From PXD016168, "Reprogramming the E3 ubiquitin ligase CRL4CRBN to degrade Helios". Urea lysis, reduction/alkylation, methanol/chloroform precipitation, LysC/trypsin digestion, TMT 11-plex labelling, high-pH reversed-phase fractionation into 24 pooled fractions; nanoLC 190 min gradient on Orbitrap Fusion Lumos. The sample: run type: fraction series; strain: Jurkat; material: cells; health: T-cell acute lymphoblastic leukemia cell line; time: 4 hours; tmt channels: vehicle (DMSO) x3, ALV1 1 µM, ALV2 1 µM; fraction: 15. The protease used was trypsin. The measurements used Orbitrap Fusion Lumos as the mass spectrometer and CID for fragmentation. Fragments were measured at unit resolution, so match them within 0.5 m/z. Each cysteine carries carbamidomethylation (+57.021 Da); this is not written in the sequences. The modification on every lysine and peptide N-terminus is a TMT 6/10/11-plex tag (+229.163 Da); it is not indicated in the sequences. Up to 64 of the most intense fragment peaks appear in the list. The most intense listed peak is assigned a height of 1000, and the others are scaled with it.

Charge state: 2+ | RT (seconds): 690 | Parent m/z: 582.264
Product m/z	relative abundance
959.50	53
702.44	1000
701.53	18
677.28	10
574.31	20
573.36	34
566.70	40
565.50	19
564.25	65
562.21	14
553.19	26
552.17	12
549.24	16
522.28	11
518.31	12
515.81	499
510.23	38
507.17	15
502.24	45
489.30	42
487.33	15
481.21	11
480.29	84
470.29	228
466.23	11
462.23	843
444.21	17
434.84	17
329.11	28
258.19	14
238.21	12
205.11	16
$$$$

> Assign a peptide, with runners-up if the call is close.
EQSQPCAD - high, 98%

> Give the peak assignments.
205.11: y2+ | 462.23: y4+ | 470.29: b2-NH3+ | 702.44: b4+ | 959.50: b6+